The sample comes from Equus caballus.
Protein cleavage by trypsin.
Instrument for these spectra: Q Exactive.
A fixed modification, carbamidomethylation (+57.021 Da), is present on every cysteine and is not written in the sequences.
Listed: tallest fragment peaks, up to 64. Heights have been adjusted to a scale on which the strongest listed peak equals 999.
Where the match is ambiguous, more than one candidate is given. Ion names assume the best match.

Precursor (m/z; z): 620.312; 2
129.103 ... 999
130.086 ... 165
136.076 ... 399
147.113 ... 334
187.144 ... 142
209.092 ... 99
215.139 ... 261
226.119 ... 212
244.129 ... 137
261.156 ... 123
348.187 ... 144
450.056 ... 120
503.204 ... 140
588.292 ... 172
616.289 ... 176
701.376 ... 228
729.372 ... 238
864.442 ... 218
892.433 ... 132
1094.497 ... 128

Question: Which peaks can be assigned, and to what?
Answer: 147.113 y1, 261.156 y2, 348.187 y3, 503.204 b4, 616.289 b5, 729.372 b6, 892.433 b7, 129.103 y1-18, 130.086 y1-17, 244.129 y2-17, 588.292 a5, 701.376 a6, 864.442 a7, 136.076 immonium Y

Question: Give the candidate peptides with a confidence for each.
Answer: RGECIIYSNK
Match probability: 99%

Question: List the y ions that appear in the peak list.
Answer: y1, y2 and y3.

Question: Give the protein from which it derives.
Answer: Afamin (AFM, F7B3I5), residues 310 to 319.